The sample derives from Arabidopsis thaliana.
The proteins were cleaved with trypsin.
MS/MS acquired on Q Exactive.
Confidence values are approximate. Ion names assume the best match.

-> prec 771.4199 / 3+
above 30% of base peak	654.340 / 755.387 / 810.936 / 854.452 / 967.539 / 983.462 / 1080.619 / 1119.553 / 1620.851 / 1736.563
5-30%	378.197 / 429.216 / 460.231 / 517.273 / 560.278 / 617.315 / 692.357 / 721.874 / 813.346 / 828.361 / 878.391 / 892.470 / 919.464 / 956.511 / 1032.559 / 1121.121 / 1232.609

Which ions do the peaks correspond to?
m/z 378.197: y7 2+
m/z 517.273: y5
m/z 560.278: b10 2+
m/z 654.340: y6
m/z 692.357: b6
m/z 755.387: y7
m/z 810.936: y15 2+
m/z 854.452: y8
m/z 892.470: y16 2+
m/z 956.511: y17 2+
m/z 967.539: y9
m/z 1080.619: y10
m/z 1119.553: b10
m/z 1232.609: b11
m/z 1620.851: y15

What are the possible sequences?
1. TLADKYPSENLLLVTHGEGVR - 90%

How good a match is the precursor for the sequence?
Calculation gives m/z 771.4130, hence an error of +8.9 ppm.

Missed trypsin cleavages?
1 altogether: after K5.